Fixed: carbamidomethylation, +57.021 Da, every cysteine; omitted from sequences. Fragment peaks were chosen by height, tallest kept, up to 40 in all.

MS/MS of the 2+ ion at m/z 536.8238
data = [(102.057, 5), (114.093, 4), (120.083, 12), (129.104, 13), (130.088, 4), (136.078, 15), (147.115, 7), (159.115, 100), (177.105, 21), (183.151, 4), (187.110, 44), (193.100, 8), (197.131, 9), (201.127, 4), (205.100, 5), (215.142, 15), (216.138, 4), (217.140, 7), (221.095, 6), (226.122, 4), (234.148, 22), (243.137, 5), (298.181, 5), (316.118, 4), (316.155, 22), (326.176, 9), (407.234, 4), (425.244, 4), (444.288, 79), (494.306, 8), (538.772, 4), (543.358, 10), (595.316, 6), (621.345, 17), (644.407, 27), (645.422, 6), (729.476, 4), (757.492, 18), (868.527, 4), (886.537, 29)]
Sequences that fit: {"SVEITVPISK": "very high, 99%"}
Modifications: none
Molecular formula: C48H85N11O16
Calculated mass: 1071.6176 Da
Bond coverage: 7 of 9
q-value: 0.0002
Neutral mass: 1071.633 Da
What each peak is:
* 147.115 = y1
* 234.148 = y2
* 444.288 = y4
* 543.358 = y5
* 644.407 = y6
* 757.492 = y7
* 886.537 = y8
* 187.110 = b2
* 316.155 = b3
* 129.104 = y1-H2O
* 130.088 = y1-NH3
* 216.138 = y2-H2O
* 868.527 = y8-H2O
* 159.115 = a2
* 197.131 = int(VP)
* 201.127 = int(TV)
* 215.142 = int(IT)
* 243.137 = int(EI)
* 298.181 = int(TVP)
* 102.057 = imm E

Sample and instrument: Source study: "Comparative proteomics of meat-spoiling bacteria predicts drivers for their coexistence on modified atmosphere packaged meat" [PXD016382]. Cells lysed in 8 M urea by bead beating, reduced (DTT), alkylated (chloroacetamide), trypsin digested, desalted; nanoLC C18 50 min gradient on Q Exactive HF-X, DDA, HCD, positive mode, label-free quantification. Experimental condition: material: bacterial cells; medium: meat simulation medium; time: exponential growth phase. Proteolysis: trypsin. These are HCD spectra acquired on Q Exactive HF-X.